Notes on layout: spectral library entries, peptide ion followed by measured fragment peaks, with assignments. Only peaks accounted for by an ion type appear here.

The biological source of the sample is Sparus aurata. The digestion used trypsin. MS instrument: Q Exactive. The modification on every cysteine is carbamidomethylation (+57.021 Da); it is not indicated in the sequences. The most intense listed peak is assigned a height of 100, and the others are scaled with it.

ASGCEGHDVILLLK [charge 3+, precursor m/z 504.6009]
110.071(41%) <imm H>
129.102(73%) <y1-H2O>
130.086(54%) <y1-NH3>
131.081(71%) <a2>
133.042(21%) <imm C(cam)>
141.065(10%) <b2-H2O>
145.060(8%) <internal SG>
147.112(100%) <y1>
159.076(52%) <b2>
198.086(8%) <b3-H2O>
199.179(19%) <internal IL-CO>
218.058(12%) <internal GC>
227.174(13%) <internal IL>
242.185(9%) <y2-H2O>
260.195(58%) <y2>
373.279(18%) <y3>
475.802(7%) <y8++>
486.362(15%) <y4>
568.834(9%) <y10++>
599.447(11%) <y5>
648.849(10%) <y11++>
677.358(38%) <y12++>
711.867(7%) <y13-H2O++>
720.875(28%) <y13++>
813.537(14%) <y7>
950.591(9%) <y8>
1007.617(13%) <y9>
Confidence: 99%

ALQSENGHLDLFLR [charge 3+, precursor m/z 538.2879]
120.080(100%) <imm F>
157.133(55%) <a2>
158.091(6%) <y1-NH3>
175.118(36%) <y1>
185.127(18%) <b2>
288.201(6%) <y2>
435.269(6%) <y3>
542.797(7%) <y9++>
548.353(14%) <y4>
598.310(7%) <y10-H2O++>
650.830(13%) <y11++>
663.380(16%) <y5>
705.857(9%) <y12-H2O++>
706.350(25%) <y12-NH3++>
776.461(17%) <y6>
Confidence: 99%

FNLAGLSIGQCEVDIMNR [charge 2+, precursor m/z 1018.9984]
175.119(16%) <y1>
242.149(7%) <internal LAG>
262.118(78%) <b2>
289.161(12%) <y2>
299.171(7%) <internal NLA>
356.193(8%) <internal NLAG>
375.202(35%) <b3>
420.201(24%) <y3>
503.259(7%) <b5>
533.285(35%) <y4>
588.349(8%) <a6>
599.315(10%) <b6-NH3>
616.343(9%) <b6>
648.312(29%) <y5>
747.377(10%) <y6>
876.425(14%) <y7>
1036.453(21%) <y8>
1204.512(12%) <y10-NH3>
1221.533(87%) <y10>
1222.536(100%) <y10 13C>
1334.617(25%) <y11>
1335.617(39%) <y11 13C>
1421.649(73%) <y12>
1422.650(74%) <y12 13C>
1534.729(17%) <y13>
1591.754(26%) <y14>
1662.782(11%) <y15>
Confidence: 99%

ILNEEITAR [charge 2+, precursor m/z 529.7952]
74.060(3%) <imm T>
84.044(5%) <imm E-H2O>
86.096(100%) <imm L/I>
87.055(3%) <imm N>
102.055(8%) <imm E>
175.118(12%) <y1>
199.179(33%) <a2>
200.138(9%) <internal LN-CO>
215.137(6%) <internal IT>
216.096(4%) <internal NE-CO>
226.081(1%) <internal NE-H2O>
227.174(11%) <b2>
228.133(4%) <internal LN>
243.132(3%) <internal EI>
244.091(4%) <internal NE>
246.154(2%) <y2>
341.216(2%) <b3>
347.201(5%) <y3>
373.133(3%) <internal NEE>
460.284(8%) <y4>
589.326(8%) <y5>
718.367(8%) <y6>
815.383(4%) <y7-NH3>
832.409(30%) <y7>
928.466(2%) <y8-NH3>
945.493(6%) <y8>
Confidence: 99%

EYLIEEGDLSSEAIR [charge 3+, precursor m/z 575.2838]
136.075(43%) <imm Y>
173.127(8%) <internal LS-CO>
175.118(41%) <y1>
199.179(39%) <internal LI-CO>
201.122(14%) <internal LS>
215.138(13%) <internal IE-CO>
217.080(8%) <internal SE>
227.174(16%) <internal LI>
241.080(11%) <internal EE-H2O>
243.132(18%) <internal IE>
259.091(7%) <internal EE>
265.117(30%) <a2>
284.085(6%) <internal EGD-H2O>
286.137(6%) <internal GDL>
288.201(10%) <y2>
293.111(32%) <b2>
302.096(8%) <internal EGD>
359.237(29%) <y3>
388.184(16%) <b3-H2O>
406.194(27%) <b3>
431.138(9%) <internal EEGD>
488.280(25%) <y4>
501.267(6%) <b4-H2O>
644.333(6%) <y6-H2O>
662.342(100%) <y6>
775.427(11%) <y7>
890.447(7%) <y8>
947.476(8%) <y9>
949.401(7%) <b8>
Confidence: 99%